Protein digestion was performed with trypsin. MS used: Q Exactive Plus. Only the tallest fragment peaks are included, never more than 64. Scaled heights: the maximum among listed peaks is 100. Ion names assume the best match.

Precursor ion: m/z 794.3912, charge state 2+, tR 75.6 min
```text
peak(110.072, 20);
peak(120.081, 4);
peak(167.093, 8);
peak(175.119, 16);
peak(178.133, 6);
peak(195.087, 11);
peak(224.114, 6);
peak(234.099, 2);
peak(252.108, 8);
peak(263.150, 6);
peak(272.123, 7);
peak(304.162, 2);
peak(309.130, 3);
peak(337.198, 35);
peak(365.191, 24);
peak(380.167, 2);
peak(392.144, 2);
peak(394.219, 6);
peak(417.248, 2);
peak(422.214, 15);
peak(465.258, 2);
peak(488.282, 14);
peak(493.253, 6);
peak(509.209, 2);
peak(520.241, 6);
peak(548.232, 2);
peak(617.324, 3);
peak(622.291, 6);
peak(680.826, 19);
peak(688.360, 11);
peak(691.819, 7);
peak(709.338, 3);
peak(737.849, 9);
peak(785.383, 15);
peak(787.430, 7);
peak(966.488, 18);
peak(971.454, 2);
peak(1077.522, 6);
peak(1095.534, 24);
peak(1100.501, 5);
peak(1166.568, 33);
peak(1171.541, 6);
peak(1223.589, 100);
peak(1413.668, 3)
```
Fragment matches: no ion series assigned
Ranked matches: unknown
Observed mass: 1586.768 Da